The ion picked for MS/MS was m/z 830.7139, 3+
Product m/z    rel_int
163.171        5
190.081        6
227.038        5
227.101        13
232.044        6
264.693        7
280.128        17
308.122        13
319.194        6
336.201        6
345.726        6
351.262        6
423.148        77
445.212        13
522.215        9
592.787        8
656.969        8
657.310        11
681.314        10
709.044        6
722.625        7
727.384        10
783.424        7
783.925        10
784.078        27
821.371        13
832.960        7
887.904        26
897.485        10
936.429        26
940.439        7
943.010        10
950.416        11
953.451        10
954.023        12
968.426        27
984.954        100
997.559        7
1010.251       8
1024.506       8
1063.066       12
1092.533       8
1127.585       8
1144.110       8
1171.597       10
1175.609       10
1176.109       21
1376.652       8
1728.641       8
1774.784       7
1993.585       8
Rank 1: (cam)-SYDVPPPPM(ox)EPDHPFYSNISK, speculative
Explained peaks:
int(EP) 227.101
a2+ 280.128
b2+ 308.122
b3+ 423.148
b4+ 522.215
y15++ 887.904
y16++ 936.429
y17++ 984.954
y9+ 1092.533
y15+ 1774.784

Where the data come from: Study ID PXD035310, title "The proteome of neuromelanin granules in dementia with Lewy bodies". This sample is of Homo sapiens origin. Proteolytic enzyme: trypsin. Instrument and fragmentation method: Orbitrap Fusion Lumos, HCD.